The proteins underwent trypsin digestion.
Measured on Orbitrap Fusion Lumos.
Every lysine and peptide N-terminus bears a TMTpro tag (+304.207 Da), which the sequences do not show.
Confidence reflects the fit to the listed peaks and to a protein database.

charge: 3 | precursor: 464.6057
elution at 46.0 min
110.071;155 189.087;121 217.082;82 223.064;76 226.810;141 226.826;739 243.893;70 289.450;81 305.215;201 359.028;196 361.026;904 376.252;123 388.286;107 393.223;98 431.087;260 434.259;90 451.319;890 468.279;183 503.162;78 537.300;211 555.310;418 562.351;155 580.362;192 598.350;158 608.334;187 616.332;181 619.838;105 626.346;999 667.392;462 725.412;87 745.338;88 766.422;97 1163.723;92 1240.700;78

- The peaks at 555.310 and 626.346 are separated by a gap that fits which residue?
  Taking the difference yields 71.036, in agreement with alanine (A), residue mass 71.037.

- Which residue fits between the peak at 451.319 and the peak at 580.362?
  The observed gap, 129.043, agrees with the residue mass of glutamate (E), 129.043.

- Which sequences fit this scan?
  * YSAVSEK (0.99)

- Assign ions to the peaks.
  int. SE-28	189.09
int. SE	217.08
intact tag	305.22
y_1	451.32
b_1	468.28
b_2-18	537.30
b_2	555.31
y_2-18	562.35
y_2	580.36
a_3	598.35
b_3-18	608.33
b_3	626.35
y_3	667.39
b_4	725.41

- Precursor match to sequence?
  The deviation from the calculated m/z of 464.6057 is 0.0 ppm.